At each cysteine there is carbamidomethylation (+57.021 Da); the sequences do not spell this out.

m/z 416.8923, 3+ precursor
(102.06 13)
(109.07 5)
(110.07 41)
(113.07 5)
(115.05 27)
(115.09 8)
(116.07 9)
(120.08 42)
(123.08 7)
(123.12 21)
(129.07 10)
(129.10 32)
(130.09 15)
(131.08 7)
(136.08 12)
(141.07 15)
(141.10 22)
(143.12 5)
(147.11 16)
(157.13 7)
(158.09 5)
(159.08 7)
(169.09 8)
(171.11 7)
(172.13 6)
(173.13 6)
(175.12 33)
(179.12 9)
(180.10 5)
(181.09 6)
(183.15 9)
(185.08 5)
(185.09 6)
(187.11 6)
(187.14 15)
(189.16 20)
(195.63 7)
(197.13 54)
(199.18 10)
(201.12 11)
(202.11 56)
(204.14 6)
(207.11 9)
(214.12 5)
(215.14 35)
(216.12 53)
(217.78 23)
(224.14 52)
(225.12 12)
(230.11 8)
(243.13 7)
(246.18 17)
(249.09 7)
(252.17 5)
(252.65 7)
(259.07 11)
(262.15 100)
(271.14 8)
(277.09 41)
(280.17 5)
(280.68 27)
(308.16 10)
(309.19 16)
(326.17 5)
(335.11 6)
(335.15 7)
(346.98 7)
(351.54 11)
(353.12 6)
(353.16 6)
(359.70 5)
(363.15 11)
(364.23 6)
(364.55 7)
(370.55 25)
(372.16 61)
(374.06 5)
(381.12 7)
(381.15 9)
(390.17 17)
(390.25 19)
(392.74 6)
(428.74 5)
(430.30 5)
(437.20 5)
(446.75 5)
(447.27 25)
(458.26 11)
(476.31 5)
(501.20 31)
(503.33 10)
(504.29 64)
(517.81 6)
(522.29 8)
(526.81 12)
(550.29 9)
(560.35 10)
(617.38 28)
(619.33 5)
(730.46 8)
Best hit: ELM[+15.9949]ELLK[+114.0429]SR (very strong, 99%)
Precursor error: +0.6 ppm | Intensity explained: 29% | Bonds covered: 7 of 8 | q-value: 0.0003 | Organism: Homo sapiens | Precursor neutral mass: 1247.655 Da
Peak annotations:
a1	102.06
y1-NH3	158.09
y1	175.12
a2	215.14
b2-H2O	225.12
b2	243.13
y3++	252.65
y2	262.15
y4++	309.19
b3-CH4SO	326.17
b3-H2O	372.16
b3	390.17
b4-H2O	501.20
y3	504.29
y4	617.38
y5	730.46

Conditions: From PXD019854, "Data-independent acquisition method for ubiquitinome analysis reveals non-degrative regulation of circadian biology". The sample under study is from Homo sapiens. Sample details: strain: U2OS; material: cells; treatment: MG132 (proteasome inhibitor); dose: 10 µM; time: 4 h; medium: DMEM with 10% fetal bovine serum; extract: diGly (K-ε-GG) antibody enrichment; fraction: pool P2. Protease: trypsin. Setup: Q Exactive, HCD.